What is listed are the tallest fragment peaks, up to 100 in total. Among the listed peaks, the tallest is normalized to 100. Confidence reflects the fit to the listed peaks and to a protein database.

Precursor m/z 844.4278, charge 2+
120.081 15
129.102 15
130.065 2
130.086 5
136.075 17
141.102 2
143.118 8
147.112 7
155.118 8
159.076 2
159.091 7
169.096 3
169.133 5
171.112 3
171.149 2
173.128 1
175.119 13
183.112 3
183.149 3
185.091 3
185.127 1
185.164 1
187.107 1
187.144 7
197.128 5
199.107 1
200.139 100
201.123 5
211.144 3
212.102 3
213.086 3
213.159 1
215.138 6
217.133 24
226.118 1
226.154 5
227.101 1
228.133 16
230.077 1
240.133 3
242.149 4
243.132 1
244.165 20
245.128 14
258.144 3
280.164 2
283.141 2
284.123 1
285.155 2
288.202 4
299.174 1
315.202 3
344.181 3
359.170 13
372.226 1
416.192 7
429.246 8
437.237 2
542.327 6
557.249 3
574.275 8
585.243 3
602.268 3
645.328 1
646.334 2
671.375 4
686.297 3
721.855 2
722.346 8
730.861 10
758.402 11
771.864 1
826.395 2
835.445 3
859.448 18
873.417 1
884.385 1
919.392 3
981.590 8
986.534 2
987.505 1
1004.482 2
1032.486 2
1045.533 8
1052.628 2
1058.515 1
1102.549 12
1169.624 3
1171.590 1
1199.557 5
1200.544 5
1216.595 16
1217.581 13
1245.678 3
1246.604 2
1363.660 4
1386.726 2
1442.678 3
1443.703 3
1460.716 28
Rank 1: (+57.02)-AVPFNGWTSELGGAPK
Confidence: 70%
Could also be: none close
Neutral mass: 1686.841 Da
Peak identities: 120.08: F immonium, 129.10: y1-H2O, 130.09: y1-NH3, 141.10: internal AP-CO, 143.12: internal LG-CO, 147.11: y1, 159.09: W immonium, 169.10: internal AP, 169.13: internal VP-CO, 171.11: internal LG, 197.13: internal VP, 200.14: a2, 215.14: internal EL-CO, 217.13: internal PF-CO, 226.12: internal GAP, 226.15: y2-H2O, 228.13: b2, 243.13: internal EL, 244.17: y2, 245.13: internal PF, 283.14: internal GGAP, 315.20: y3, 359.17: internal PFN, 372.23: y4, 416.19: internal PFNG, 429.25: y5, 542.33: y6, 602.27: internal PFNGW, 671.38: y7, 721.86: y14-H2O 2+, 722.35: y14-NH3 2+, 730.86: y14 2+, 758.40: y8, 859.45: y9, 1045.53: y10, 1102.55: y11, 1199.56: y12-NH3, 1216.60: y12, 1363.66: y13, 1443.70: y14-NH3, 1460.72: y14

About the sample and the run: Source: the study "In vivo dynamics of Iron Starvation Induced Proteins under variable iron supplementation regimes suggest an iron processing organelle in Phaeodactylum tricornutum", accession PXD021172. The analysed material came from Phaeodactylum tricornutum. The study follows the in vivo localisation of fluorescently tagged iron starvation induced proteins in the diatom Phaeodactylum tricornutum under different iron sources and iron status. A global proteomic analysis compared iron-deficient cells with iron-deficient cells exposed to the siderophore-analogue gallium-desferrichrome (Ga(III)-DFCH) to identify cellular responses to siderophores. Sample conditions: material: cells. The protease used was trypsin. Spectra from Q Exactive Plus.